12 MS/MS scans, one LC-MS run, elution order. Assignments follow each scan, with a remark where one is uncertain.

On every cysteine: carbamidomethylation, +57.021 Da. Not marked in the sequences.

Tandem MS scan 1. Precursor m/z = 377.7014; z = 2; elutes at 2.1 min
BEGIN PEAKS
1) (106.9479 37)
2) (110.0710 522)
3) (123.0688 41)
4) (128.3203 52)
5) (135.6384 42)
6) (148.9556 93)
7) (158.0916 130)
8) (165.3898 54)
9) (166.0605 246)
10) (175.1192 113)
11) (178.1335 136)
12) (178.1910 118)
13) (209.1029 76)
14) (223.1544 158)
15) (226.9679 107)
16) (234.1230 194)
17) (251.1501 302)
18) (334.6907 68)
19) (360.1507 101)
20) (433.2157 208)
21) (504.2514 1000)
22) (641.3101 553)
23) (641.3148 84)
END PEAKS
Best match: LHANSGR (80%)
Observed mass: 753.388 Da
What each peak is:
imm(H)	110.0710
y1-NH3	158.0916
y1	175.1192
internal-HA	209.1029
a2	223.1544
b2	251.1501
y4	433.2157
y5	504.2514
y6	641.3101

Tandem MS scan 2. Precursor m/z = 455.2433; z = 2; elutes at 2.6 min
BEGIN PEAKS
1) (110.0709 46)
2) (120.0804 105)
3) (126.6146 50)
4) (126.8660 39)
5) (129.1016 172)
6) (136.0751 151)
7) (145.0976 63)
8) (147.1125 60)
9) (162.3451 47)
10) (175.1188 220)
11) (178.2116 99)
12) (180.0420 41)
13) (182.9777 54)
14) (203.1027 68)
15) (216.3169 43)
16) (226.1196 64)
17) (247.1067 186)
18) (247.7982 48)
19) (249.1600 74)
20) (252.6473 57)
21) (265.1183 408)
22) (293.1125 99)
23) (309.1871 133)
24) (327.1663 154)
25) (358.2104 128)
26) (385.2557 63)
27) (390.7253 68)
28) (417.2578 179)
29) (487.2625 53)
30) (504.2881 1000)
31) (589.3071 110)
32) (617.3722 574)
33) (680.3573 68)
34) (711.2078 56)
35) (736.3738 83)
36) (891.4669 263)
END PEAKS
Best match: EYISNKR (85%)
Calculated mass: 908.4716 Da
Backbone bonds with an ion: 5 of 6
Observed mass: 908.472 Da
What each peak is:
imm(Y)	136.0751
y1	175.1188
y4(2+)	252.6473
a2	265.1183
b2	293.1125
y5(2+)	309.1871
y6(2+)	390.7253
y3	417.2578
y4-NH3	487.2625
y4	504.2881
y5	617.3722

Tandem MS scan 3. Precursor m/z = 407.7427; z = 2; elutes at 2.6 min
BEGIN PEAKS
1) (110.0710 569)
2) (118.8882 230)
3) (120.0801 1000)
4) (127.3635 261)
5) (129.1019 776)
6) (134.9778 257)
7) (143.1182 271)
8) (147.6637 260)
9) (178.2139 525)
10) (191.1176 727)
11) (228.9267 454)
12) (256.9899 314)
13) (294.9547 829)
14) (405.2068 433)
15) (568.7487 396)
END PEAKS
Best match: no reliable match
Observed mass: 813.471 Da

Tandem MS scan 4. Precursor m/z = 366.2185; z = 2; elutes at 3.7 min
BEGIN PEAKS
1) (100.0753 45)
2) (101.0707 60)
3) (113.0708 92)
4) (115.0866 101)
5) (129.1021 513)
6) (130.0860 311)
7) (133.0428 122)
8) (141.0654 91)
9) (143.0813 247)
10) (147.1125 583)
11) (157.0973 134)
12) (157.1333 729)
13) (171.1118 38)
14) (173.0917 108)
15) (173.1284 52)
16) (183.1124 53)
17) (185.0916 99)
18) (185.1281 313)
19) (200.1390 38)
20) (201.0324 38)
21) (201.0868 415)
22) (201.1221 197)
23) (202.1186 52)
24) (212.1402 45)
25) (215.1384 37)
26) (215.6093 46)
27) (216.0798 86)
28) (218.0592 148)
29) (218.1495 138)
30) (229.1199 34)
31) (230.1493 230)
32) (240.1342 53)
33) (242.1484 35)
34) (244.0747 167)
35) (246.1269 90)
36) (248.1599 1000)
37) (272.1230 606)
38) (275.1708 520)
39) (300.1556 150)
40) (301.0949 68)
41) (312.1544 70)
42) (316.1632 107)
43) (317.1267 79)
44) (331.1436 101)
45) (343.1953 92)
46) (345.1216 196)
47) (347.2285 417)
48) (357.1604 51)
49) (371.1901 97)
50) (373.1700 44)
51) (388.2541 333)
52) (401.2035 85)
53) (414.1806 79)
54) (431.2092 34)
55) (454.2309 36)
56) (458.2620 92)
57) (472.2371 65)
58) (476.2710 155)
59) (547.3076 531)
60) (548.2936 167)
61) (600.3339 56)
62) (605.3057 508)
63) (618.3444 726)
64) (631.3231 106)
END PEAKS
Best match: LAAEVTK (95%)
Calculated mass: 730.4225 Da
Backbone bonds with an ion: 6 of 6
Observed mass: 730.422 Da
What each peak is:
internal-AA-CO	115.0866
y1-H2O	129.1021
y1-NH3	130.0860
internal-AA	143.0813
y1	147.1125
a2	157.1333
internal-AE-CO	173.0917
internal-VT-CO	173.1284
internal-VT-H2O	183.1124
b2	185.1281
internal-AE	201.0868
internal-VT	201.1221
internal-EV	229.1199
y2-H2O	230.1493
y2	248.1599
internal-AAE	272.1230
internal-AEV	300.1556
y3	347.2285
internal-AAEV	371.1901
internal-AEVT	401.2035
y4-H2O	458.2620
y4	476.2710
y5	547.3076
y6-H2O	600.3339
y6	618.3444

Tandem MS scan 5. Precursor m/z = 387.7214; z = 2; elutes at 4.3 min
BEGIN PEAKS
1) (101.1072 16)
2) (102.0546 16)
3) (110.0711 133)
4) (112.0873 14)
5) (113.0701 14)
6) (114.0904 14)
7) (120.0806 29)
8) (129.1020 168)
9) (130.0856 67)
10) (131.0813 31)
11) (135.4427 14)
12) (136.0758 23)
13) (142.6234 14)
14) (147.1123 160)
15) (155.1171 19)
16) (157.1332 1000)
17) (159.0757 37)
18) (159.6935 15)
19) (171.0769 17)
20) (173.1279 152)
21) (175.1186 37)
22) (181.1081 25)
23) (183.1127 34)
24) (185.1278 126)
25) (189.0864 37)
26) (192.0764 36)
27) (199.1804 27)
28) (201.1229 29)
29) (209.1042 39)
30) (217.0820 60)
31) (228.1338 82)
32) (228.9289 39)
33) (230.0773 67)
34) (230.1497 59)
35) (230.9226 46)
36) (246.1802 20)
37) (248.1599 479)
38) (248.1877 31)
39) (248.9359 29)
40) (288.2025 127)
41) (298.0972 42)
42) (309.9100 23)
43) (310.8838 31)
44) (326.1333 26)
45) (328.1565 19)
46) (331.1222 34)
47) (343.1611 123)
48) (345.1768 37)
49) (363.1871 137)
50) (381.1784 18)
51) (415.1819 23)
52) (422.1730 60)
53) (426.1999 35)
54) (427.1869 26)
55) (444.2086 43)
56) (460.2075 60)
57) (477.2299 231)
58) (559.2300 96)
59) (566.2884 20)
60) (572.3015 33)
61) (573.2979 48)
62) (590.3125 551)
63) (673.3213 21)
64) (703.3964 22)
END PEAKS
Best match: AILNDTK (90%)
Calculated mass: 773.4283 Da
Backbone bonds with an ion: 6 of 6
Observed mass: 773.428 Da
What each peak is:
imm(K)	101.1072
y1-H2O	129.1020
y1-NH3	130.0856
y1	147.1123
a2	157.1332
b2	185.1278
internal-DT-CO	189.0864
internal-DT	217.0820
internal-LN	228.1338
internal-ND	230.0773
y2-H2O	230.1497
y2	248.1599
internal-NDT	331.1222
internal-LND	343.1611
y3-H2O	345.1768
y3	363.1871
internal-LNDT	444.2086
y4-NH3	460.2075
y4	477.2299
y5-H2O	572.3015
y5	590.3125
y6	703.3964

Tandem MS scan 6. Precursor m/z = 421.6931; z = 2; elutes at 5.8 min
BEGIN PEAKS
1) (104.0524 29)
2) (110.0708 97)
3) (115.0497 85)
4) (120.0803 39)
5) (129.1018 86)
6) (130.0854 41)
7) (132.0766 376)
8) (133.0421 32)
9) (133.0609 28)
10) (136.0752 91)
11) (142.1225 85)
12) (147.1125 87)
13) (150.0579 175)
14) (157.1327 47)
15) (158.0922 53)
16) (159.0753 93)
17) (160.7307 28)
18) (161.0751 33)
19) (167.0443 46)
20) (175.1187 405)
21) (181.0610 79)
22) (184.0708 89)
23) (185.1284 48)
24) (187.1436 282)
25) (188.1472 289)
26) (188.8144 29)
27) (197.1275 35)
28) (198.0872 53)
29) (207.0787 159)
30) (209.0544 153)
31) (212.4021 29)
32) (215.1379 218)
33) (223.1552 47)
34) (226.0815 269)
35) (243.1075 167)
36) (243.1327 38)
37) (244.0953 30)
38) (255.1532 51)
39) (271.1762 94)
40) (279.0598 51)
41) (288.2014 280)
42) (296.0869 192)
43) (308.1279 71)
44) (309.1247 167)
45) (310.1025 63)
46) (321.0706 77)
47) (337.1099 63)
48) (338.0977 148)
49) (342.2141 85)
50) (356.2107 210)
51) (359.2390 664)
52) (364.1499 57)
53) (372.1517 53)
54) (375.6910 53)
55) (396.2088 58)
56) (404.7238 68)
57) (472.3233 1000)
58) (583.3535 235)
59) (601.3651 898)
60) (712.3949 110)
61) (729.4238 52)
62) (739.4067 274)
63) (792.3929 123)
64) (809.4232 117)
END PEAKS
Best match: no peptide assigned
Observed mass: 841.372 Da

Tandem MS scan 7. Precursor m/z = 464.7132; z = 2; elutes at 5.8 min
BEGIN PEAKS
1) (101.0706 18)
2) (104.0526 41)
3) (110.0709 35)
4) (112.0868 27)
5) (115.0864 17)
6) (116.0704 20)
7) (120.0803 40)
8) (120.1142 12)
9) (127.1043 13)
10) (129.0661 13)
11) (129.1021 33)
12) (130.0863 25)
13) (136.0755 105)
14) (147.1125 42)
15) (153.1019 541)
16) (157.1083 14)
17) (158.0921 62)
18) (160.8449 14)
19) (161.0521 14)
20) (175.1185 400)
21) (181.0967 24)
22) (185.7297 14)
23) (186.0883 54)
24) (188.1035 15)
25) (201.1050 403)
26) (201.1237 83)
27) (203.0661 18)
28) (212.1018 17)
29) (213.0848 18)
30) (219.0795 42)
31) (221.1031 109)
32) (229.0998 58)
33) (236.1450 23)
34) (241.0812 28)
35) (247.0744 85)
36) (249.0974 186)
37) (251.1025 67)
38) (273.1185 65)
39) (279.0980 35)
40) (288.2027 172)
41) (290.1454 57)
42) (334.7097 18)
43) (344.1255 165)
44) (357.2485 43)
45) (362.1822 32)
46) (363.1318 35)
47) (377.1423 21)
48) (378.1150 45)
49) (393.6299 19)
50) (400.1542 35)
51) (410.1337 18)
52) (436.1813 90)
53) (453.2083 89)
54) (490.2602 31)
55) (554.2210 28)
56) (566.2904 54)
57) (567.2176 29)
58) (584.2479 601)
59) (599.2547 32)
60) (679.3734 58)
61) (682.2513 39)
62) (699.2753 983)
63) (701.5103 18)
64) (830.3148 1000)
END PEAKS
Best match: not identified
Observed mass: 927.412 Da

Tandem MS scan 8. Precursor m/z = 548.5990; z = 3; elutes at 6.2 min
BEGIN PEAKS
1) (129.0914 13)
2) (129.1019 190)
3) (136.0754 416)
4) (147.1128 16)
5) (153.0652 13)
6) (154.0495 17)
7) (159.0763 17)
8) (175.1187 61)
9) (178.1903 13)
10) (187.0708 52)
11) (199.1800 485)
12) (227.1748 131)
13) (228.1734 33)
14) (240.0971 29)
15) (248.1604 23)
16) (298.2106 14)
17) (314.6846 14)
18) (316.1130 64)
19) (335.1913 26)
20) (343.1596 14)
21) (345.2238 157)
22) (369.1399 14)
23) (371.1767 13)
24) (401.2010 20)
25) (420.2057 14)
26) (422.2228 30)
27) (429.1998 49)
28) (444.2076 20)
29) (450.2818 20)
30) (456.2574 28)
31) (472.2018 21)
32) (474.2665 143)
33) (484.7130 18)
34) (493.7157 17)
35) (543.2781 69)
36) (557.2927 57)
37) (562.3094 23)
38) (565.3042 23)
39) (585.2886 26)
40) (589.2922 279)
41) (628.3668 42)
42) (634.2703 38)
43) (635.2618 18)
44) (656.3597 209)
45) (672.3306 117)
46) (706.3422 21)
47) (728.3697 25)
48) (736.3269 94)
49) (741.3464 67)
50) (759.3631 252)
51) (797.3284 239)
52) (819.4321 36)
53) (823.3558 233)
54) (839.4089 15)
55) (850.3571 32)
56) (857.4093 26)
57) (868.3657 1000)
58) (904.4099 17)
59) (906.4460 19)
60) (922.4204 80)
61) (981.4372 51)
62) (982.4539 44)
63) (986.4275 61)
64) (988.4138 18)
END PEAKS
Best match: not identified
Observed mass: 1642.775 Da

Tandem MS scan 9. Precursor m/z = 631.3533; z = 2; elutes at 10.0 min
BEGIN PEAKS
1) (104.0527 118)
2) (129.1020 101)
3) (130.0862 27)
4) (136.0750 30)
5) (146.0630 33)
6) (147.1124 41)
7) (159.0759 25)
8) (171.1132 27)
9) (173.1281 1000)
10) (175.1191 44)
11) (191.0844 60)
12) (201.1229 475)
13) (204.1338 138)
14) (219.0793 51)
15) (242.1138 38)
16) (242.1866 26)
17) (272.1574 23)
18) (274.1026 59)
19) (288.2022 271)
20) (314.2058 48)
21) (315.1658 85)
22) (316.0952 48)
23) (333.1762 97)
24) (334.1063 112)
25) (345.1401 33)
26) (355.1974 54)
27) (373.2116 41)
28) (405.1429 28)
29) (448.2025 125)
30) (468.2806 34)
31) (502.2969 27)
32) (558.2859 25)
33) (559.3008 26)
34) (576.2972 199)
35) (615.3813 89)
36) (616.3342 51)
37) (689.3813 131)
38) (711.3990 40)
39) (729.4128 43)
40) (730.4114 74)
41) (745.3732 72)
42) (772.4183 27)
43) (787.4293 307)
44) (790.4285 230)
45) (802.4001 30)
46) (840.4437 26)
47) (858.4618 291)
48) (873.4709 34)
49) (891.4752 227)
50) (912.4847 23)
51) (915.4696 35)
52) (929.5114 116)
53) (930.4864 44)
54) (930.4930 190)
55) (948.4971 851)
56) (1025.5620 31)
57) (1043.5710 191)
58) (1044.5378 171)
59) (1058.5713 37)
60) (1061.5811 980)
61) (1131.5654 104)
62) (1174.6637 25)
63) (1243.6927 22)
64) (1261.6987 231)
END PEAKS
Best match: SLATLKSEDLGK (70%)
Observed mass: 1260.692 Da
What each peak is:
y1-H2O	129.1020
y1-NH3	130.0862
y1	147.1124
a2	173.1281
b2	201.1229
y2	204.1338
b3	272.1574
b4-H2O	355.1974
b4	373.2116
b5-H2O	468.2806
y10-H2O	1043.5710
b10	1058.5713
y10	1061.5811
y11	1174.6637
parent	1261.6987
Probably co-isolated: MSDAAGDIVDIR (2+, m/z 631.81): y1 175.1191, b2 219.0793, y2 288.2022, b3 334.1063, b4 405.1429, y4 502.2969, y5 615.3813, y6 730.4114, y7 787.4293, y8 858.4618, y11 1131.5654

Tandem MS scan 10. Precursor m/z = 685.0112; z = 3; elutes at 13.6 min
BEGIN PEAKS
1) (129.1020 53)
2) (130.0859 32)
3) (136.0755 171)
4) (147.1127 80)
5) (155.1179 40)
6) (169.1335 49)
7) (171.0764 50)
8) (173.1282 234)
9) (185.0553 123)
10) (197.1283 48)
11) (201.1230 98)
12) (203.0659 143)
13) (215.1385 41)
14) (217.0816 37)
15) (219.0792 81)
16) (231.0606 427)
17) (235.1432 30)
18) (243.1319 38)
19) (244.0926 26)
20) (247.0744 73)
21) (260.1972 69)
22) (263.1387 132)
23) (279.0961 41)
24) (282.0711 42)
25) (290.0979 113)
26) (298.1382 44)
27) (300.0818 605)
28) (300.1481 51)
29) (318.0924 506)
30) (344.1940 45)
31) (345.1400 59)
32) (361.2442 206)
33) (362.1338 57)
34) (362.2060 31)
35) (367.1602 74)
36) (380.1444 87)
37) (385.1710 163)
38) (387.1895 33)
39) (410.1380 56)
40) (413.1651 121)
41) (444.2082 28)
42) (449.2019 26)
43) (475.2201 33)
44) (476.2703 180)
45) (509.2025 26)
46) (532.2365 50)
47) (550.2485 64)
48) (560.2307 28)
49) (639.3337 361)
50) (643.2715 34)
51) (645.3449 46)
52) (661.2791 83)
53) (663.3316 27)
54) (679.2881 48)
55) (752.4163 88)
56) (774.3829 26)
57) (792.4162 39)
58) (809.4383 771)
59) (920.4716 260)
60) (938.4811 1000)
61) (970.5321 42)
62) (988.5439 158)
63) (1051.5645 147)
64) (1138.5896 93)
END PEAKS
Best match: unassigned
Observed mass: 2052.012 Da

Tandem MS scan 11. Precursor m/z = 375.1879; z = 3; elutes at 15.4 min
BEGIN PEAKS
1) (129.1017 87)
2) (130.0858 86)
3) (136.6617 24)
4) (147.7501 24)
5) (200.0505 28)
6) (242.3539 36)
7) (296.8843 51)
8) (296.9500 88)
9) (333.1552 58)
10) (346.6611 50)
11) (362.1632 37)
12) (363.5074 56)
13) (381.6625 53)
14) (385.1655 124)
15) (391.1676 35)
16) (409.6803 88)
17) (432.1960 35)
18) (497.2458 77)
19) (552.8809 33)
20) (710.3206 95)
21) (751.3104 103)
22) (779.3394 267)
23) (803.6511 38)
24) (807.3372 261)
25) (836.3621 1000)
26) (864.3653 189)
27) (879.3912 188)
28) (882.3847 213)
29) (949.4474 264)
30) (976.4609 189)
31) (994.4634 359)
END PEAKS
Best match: none found
Observed mass: 1122.542 Da

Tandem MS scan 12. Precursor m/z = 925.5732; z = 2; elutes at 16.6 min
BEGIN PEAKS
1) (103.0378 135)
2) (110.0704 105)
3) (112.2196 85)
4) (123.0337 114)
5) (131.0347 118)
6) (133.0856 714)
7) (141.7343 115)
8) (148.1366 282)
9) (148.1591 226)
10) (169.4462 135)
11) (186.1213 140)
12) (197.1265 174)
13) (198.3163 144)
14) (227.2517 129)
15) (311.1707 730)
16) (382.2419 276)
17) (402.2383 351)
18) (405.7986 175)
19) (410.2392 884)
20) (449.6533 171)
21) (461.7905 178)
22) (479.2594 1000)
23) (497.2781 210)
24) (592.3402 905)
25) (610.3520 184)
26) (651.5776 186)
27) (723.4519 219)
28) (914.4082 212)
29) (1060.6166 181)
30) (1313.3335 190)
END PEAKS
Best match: no reliable match
Observed mass: 1849.132 Da

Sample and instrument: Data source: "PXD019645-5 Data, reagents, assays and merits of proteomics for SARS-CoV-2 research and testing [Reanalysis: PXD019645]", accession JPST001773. Protein cleavage by trypsin. Data acquired on Orbitrap Fusion Lumos.